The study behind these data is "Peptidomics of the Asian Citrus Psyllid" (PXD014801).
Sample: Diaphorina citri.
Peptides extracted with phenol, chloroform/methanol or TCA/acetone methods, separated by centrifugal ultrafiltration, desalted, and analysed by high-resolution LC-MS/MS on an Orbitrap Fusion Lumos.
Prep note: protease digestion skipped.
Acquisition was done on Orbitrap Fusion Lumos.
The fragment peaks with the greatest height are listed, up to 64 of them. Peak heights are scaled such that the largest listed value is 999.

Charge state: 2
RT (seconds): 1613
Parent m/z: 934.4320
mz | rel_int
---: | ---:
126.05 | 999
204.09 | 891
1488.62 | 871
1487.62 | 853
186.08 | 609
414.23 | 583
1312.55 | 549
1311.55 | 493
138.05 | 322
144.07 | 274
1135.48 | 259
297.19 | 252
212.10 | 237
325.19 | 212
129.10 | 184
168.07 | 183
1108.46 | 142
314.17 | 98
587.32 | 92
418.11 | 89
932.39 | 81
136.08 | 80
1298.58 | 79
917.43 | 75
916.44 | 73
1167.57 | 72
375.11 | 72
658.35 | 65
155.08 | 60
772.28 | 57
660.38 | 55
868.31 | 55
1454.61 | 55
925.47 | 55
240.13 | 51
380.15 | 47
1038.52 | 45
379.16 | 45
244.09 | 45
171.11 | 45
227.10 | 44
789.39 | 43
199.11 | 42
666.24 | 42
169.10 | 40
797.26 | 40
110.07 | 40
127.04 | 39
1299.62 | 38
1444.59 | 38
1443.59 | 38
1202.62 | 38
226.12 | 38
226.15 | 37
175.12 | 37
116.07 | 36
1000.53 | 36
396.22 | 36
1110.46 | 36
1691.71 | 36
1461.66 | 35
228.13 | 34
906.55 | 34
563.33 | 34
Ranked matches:
1) DSGDYQMAKQTTGAPGGLA - probable, 90%
Elemental formula: C77H122N22O30S
Calculated mass: 1866.8418 Da
Mass error: +4.1 ppm
Bond coverage: 5 of 18
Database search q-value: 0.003
Measured neutral mass: 1866.849 Da
Order not shown by the fragments: D1-D4, Y5-Q6, K9-A14, P15-A19
Explained peaks:
| m/z | ion |
|---|---|
| 414.23 | y5+ |
| 136.08 | immonium Y |
| 375.11 | b4+ |
| 868.31 | b8+ |
| 1454.61 | b14+ |
| 666.24 | b6+ |
| 797.26 | b7+ |
| 1202.62 | y13+ |
| 1000.53 | y11+ |